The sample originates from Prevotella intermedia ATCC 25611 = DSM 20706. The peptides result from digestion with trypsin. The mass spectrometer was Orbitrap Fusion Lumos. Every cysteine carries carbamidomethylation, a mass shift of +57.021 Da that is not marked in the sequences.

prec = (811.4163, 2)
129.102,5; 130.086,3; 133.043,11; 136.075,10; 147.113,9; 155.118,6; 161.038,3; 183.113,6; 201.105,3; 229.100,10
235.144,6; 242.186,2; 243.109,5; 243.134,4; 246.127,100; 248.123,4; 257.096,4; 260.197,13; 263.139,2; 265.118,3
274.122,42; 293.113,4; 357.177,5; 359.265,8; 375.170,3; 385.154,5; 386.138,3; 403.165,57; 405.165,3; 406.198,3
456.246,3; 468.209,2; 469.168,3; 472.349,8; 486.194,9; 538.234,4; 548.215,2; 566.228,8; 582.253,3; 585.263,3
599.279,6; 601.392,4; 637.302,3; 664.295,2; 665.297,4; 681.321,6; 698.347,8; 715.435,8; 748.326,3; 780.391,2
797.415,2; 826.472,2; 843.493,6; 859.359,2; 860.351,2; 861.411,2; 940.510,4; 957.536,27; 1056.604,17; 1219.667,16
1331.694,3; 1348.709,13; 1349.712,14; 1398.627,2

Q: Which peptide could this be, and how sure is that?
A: CLEYVNQNELVLK
Estimated confidence: 0.99

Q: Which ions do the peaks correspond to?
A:
  246.127 a2
  403.165 b3
  274.122 b2
  957.536 y8
  1056.604 y9
  1219.667 y10
  1349.712 y11+i
  1348.709 y11
  260.197 y2
  133.043 a1
  136.075 imm. Y
  147.113 y1
  486.194 int(NQNE)
  715.435 y6
  472.349 y4
  566.228 b4
  359.265 y3
  235.144 int(YV-CO)
  843.493 y7
  357.177 int(NEL)
  243.109 int(NQ)
  385.154 b3-H2O
  129.102 y1-H2O
  293.113 int(EY)
  940.510 y8-NH3
  601.392 y5
  243.134 int(LE)
  538.234 a4
  665.297 b5
  456.246 int(NELV)
  1331.694 y11-NH3
  265.118 int(EY-CO)
  130.086 y1-NH3
  375.170 a3
  406.198 int(LEY)
  637.302 a5
  826.472 y7-NH3
  263.139 int(YV)
  242.186 y2-H2O
  548.215 b4-H2O

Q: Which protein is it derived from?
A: Lipocalin-like domain-containing protein (PIOMA14_I_0822, A0A0S3UIJ2), residues 149 to 161; the same sequence is also encoded elsewhere (other genes: 6).

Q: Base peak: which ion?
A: Identity of m/z 246.127: a2 - the first 2 residues (CL), charge 1+, minus CO.